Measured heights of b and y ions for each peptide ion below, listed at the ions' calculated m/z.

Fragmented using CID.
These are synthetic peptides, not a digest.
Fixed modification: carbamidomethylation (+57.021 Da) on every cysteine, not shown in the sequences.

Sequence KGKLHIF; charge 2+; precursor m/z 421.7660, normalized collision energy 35
[416.2292, 100][y3] [166.0863, 8][y1]
[339.2265, 5][b6++] [564.3616, 4][b5]
[714.4297, 2][y6] [279.1703, 2][y2]
[529.3133, 1][y4] [677.4457, 1][b6]
[314.2187, 1][b3] [357.7185, 1][y6++]
[329.2078, 1][y5++] [657.4083, 1][y5]
[282.6844, 1][b5++] [186.1237, 1][b2]
[265.1603, 1][y4++] [214.1550, 1][b4++]

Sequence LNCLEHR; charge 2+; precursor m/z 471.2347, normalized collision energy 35
[414.6927, 100][y6++] [714.3351, 95][y5]
[441.2205, 60][y3] [357.6712, 55][y5++]
[554.3045, 52][y4] [312.1779, 50][y2]
[388.1649, 29][b3] [228.1343, 26][b2]
[767.3505, 23][b6] [175.1190, 21][y1]
[828.3781, 15][y6] [384.1789, 10][b6++]
[630.2916, 9][b5] [501.2490, 6][b4]

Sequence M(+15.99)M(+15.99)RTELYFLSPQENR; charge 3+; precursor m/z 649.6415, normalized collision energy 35
[609.2883, 100][b9++] [730.3478, 76][y6]
[643.3158, 62][y5] [552.7463, 48][b8++]
[322.1616, 16][y5++] [843.4319, 16][y7]
[365.6776, 15][y6++] [957.4169, 12][b7]
[479.2121, 10][b7++] [495.7538, 9][y8++]
[577.2855, 9][y9++] [422.2196, 8][y7++]
[1104.4852, 7][b8] [990.5003, 6][y8]
[794.3535, 6][b6] [1217.5693, 5][b9]
[546.2631, 5][y4] [397.6804, 5][b6++]
[418.2045, 5][y3] [765.3600, 5][b12++]
[829.8813, 4][b13++] [701.3307, 4][b11++]
[289.1619, 4][y2] [1304.6013, 3][b10]
[633.8275, 3][y10++] [886.9028, 2][b14++]
[681.2695, 2][b5] [698.3488, 1][y11++]
[273.6352, 1][y4++] [748.8726, 1][y12++]
[451.1792, 1][b3] [226.0932, 1][b3++]
[900.4409, 1][y14++] [1153.5636, 1][y9]
[341.1384, 1][b5++] [295.0781, 1][b2]
[1401.6542, 1][b11]

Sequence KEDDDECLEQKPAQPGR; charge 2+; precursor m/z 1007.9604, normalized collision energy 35
[625.3416, 100][y6] [1390.5791, 56][b11]
[1412.6951, 32][y12] [881.4952, 29][y8]
[1686.7275, 24][b14] [1134.4255, 22][b9]
[943.9129, 21][y16++] [1262.4841, 21][b10]
[753.4366, 20][y7] [879.3916, 20][y15++]
[1527.7220, 20][y13] [821.8781, 16][y14++]
[1283.6525, 15][y11] [603.2256, 14][b5]
[329.1932, 12][y3] [1642.7489, 8][y14]
[764.3646, 7][y13++] [488.1987, 7][b4]
[732.2682, 7][b6] [1123.6218, 7][y10]
[892.2989, 5][b7] [892.3938, 5][b15++]
[1558.6689, 4][b13] [528.2889, 4][y5]
[457.2518, 4][y4] [706.8512, 4][y12++]
[373.1718, 3][b3] [1840.8018, 2][b16]
[642.3299, 2][y11++] [1757.7759, 2][y15]
[1487.6318, 1][b12] [1010.5378, 1][y9]
[562.3146, 1][y10++] [920.9045, 1][b16++]
[744.3196, 1][b12++] [505.7725, 1][y9++]
[1783.7803, 1][b15] [503.1951, 1][b8++]
[1886.8185, 1][y16]

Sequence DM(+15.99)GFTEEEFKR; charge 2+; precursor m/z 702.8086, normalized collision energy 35
[645.2952, 100][y10++] [938.4578, 36][y7]
[571.7775, 29][y9++] [1142.5476, 17][y9]
[837.4101, 13][y6] [450.2823, 10][y3]
[579.3250, 9][y4] [320.0911, 6][b3]
[1085.5262, 5][y8] [708.3675, 5][y5]
[263.0696, 5][b2] [543.2667, 3][y8++]
[467.1595, 3][b4] [303.2139, 3][y2]
[955.3350, 2][b8] [1102.4033, 2][b9]
[568.2072, 2][b5] [826.2924, 2][b7]
[469.7325, 1][y7++] [1230.4983, 1][b10]
[615.7528, 1][b10++] [419.2087, 1][y6++]
[697.2498, 1][b6]

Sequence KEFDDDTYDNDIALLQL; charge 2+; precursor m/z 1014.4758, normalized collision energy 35
[948.9285, 100][b16++] [1768.7913, 83][b15]
[1655.7072, 68][b14] [884.8992, 67][b15++]
[828.3572, 67][b14++] [1471.5859, 60][b12]
[1542.6230, 51][b13] [750.2941, 22][b6]
[1129.4320, 19][b9] [736.2966, 19][b12++]
[851.3417, 18][b7] [899.5197, 18][y8]
[373.2445, 18][y3] [1358.5020, 17][b11]
[771.8152, 16][b13++] [557.3657, 14][y5]
[785.4767, 13][y7] [1243.4750, 11][b10]
[520.2402, 10][b4] [635.2672, 10][b5]
[1177.6100, 9][y10] [1278.6576, 9][y11]
[486.3286, 9][y4] [1770.8069, 6][y15]
[679.7546, 6][b11++] [1508.7115, 5][y13]
[405.2133, 5][b3] [670.4498, 5][y6]
[622.2411, 4][b10++] [1623.7384, 3][y14]
[1393.6846, 3][y12] [565.2197, 2][b9++]
[1899.8495, 1][y16]

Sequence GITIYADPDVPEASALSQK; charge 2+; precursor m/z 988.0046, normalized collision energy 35
[1241.6372, 100][y12] [930.4891, 88][y9]
[1045.5200, 47][b10] [1356.6642, 35][y13]
[1427.7013, 21][y14] [734.3719, 17][b7]
[1590.7646, 10][y15] [1029.5575, 8][y10]
[1429.6846, 7][b14] [852.4280, 6][y16++]
[619.3450, 6][b6] [633.3566, 6][y6]
[362.2034, 5][y3] [795.8859, 5][y15++]
[546.3246, 5][y5] [548.3079, 5][b5]
[704.3937, 4][y7] [1613.8058, 4][b16]
[1144.5845, 4][y11] [946.4517, 3][b9]
[621.3223, 3][y12++] [1342.6525, 3][b13]
[475.2875, 3][y4] [385.2445, 2][b4]
[1271.6154, 2][b12] [1500.7217, 2][b15]
[833.4363, 2][y8] [831.4247, 2][b8]
[1700.8378, 1][b17] [1828.8964, 1][b18]
[1703.8486, 1][y16] [959.4938, 1][y18++]
[1142.5729, 1][b11] [714.3542, 1][y14++]
[515.2824, 1][y10++] [275.1714, 1][y2]
[1804.8964, 1][y17]

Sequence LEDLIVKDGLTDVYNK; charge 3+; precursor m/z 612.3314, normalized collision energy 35
[796.9302, 100][y14++] [739.3621, 39][y6]
[739.4167, 39][y13++] [682.8746, 35][y12++]
[683.3974, 35][b6] [626.3326, 33][y11++]
[584.3290, 23][b5] [787.9193, 21][b14++]
[512.7509, 17][y9++] [599.3399, 16][b11++]
[861.4514, 16][y15++] [576.7984, 12][y10++]
[243.1339, 10][b2] [852.4462, 10][y7]
[638.3144, 10][y5] [471.2449, 8][b4]
[548.8160, 7][b10++] [523.2875, 7][y4]
[358.1609, 7][b3] [424.2191, 6][y3]
[370.1847, 5][y6++] [656.8534, 5][b12++]
[706.3876, 4][b13++] [811.4924, 4][b7]
[1096.6249, 4][b10] [844.9407, 4][b15++]
[463.7633, 3][b8++] [262.1474, 3][y4++]
[909.4677, 2][y8] [261.1557, 2][y2]
[1024.4945, 2][y9] [455.2375, 2][y8++]
[926.5193, 2][b8] [983.5408, 1][b9]
[406.2498, 1][b7++] [492.2740, 1][b9++]
[1312.6995, 1][b12] [1152.5895, 1][y10]
[1197.6725, 1][b11] [1574.8312, 1][b14]

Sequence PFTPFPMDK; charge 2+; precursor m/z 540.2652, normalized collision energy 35
[734.3542, 100][y6] [835.4019, 85][y7]
[346.1761, 46][b3] [245.1284, 40][b2]
[490.2330, 19][y4] [982.4703, 10][y8]
[933.4175, 8][b8] [637.3014, 8][y5]
[418.2046, 6][y7++] [818.3906, 6][b7]
[491.7388, 5][y8++] [590.2973, 4][b5]
[262.1397, 3][y2] [367.6807, 3][y6++]
[443.2289, 2][b4] [393.1802, 2][y3]
[687.3501, 1][b6] [319.1544, 1][y5++]